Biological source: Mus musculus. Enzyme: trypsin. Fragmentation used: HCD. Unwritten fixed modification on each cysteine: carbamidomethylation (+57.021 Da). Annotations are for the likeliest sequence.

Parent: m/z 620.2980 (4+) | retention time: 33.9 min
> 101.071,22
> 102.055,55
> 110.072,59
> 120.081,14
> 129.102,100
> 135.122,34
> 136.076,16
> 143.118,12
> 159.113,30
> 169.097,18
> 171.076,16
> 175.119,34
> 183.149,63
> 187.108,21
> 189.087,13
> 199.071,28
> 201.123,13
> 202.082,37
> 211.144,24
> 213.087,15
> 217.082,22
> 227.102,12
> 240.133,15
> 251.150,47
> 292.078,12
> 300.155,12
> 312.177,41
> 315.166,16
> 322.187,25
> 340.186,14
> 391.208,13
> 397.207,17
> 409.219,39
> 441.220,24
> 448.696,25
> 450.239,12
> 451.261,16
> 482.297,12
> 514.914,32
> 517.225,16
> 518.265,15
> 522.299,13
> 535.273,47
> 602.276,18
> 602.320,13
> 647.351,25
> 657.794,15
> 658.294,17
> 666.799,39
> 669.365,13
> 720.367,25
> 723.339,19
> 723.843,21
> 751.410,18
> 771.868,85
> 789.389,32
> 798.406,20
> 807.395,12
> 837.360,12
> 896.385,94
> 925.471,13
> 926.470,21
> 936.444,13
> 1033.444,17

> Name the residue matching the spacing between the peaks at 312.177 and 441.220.
The distance between the peaks is 129.043, which fits the residue mass of glutamate (E), 129.043.

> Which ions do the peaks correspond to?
{"896.385": "y7", "771.868": "y13^2+", "183.149": "int. PI-CO", "110.072": "Imm-H", "102.055": "Imm-E", "251.150": "b2", "312.177": "y2", "409.219": "b4", "666.799": "y11^2+", "175.119": "y1", "514.914": "y13^3+", "789.389": "b8-H2O", "159.113": "int. VS-CO", "199.071": "int. SE-H2O", "720.367": "b7", "647.351": "int. PIEGLH", "448.696": "y7^2+", "322.187": "b3", "211.144": "int. PI", "441.220": "y3", "217.082": "int. SE", "723.843": "y12^2+ 13C", "187.108": "int. VS", "723.339": "y12^2+", "602.276": "y10^2+", "169.097": "int. VS-H2O", "397.207": "int. PIEG", "658.294": "y11-H2O^2+ 13C", "1033.444": "y8", "517.225": "y8^2+", "657.794": "y11-H2O^2+", "213.087": "int. PD", "340.186": "int. EPI", "391.208": "b4-H2O", "936.444": "b9", "189.087": "int. SE-CO", "227.102": "int. EP", "300.155": "int. IEG", "807.395": "b8"}

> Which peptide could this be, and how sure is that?
LHASPDVSEPIEGLHPNEDEHR
Est. probability: 99%

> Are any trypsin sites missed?
Missed sites: 0.

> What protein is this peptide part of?
Platelet glycoprotein 4 (Cd36, Q08857), residues 347 to 368.